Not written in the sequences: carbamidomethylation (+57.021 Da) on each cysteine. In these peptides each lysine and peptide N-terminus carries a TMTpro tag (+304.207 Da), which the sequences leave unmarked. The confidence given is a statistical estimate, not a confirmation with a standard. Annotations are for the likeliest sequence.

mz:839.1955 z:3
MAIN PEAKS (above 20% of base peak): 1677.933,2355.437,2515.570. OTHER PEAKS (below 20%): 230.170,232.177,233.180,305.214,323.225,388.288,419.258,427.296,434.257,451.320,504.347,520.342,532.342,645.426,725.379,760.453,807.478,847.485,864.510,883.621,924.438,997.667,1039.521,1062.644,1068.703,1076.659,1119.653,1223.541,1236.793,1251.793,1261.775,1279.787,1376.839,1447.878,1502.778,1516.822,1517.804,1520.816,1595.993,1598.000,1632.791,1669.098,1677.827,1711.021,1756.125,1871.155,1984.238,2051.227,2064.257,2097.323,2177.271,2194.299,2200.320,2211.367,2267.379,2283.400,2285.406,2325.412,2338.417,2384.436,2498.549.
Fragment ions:
ion	m/z
tag ion	305.214
b1+	419.258
y1+	451.320
a2+	504.347
b2+	532.342
b3+	645.426
b4+	760.453
b5+	847.485
y2+	883.621
y3+	997.667
y4+	1068.703
y6+	1236.793
a6+	1251.793
b6-H2O+	1261.775
b6+	1279.787
b7+	1376.839
b8+	1447.878
y7+	1669.098
y8+	1756.125
y9+	1871.155
y10+	1984.238
y11+	2097.323
parent+	2515.570
ID: NILDSKPAANKK
ID confidence: 99%
Modifications: only the fixed ones; Matched intensity: 38%; Backbone bonds with an ion: 11 of 11; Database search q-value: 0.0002; Taxon: Rattus norvegicus; Observed mass: 2514.565 Da; Residues whose order the peaks leave open: none

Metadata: Sample species: Rattus norvegicus. Proteolytic enzyme: trypsin. Instrument for these spectra: Q Exactive HF.